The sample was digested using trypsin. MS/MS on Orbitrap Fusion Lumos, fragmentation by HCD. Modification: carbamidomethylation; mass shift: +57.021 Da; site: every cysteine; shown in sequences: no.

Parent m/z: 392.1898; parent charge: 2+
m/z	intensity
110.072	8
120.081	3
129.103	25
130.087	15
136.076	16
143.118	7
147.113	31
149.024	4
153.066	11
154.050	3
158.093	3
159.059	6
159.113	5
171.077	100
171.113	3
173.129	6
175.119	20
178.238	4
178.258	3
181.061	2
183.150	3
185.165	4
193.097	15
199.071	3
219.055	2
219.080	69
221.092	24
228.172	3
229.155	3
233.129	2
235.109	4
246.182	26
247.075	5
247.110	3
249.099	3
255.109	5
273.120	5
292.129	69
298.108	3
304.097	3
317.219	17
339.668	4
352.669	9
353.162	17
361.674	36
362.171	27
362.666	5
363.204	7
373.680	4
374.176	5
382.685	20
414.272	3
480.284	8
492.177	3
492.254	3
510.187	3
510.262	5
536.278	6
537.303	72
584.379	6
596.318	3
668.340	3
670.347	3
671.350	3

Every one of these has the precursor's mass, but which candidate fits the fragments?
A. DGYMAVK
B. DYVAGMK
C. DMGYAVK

C.

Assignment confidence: 99%
Assigned peaks:
129.10 y1-H2O
130.09 y1-NH3
136.08 Y immonium
147.11 y1
219.08 a2
228.17 y2-H2O
229.16 y2-NH3
246.18 y2
247.08 b2
292.13 internal-GYA
304.10 b3
317.22 y3
480.28 y4
537.30 y5
668.34 y6